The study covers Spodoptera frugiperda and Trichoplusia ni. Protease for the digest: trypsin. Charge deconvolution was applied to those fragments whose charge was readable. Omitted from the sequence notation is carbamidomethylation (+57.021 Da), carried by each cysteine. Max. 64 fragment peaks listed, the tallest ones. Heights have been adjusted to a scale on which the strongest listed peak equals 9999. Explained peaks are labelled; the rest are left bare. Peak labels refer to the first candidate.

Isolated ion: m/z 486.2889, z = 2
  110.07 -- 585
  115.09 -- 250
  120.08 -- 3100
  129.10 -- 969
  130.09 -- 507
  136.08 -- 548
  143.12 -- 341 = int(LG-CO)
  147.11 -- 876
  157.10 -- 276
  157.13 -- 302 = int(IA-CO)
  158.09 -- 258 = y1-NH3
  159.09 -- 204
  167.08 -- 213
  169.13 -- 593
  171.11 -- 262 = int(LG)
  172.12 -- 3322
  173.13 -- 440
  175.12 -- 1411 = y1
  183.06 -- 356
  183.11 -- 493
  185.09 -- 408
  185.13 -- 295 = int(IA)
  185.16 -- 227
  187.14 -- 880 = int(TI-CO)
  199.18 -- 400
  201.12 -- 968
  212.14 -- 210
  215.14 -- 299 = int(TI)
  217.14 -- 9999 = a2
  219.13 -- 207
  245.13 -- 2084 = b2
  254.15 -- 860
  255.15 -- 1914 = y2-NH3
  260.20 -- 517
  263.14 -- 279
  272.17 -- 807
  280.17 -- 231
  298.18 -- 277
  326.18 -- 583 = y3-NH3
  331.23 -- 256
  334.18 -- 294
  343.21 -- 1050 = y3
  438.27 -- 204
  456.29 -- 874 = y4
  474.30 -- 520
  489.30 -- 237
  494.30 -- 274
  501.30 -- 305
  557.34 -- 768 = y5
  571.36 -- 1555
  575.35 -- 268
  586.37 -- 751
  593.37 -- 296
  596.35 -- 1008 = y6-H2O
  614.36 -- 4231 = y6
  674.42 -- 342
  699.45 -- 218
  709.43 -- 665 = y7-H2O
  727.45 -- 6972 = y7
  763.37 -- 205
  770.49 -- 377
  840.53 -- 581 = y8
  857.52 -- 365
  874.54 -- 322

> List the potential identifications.
  MILGTIAPR: firm, 99%

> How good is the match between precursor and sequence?
The calculated value is m/z 486.2890, and the resulting error is -0.1 ppm.

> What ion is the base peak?
Ion: a2. m/z: 217.14. Corresponds to the first 2 residues (MI), charge 1+, minus CO.

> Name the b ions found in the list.
b2.

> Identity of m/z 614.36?
Peak m/z 614.36 -> y6: the last 6 residues (GTIAPR), charge 1+.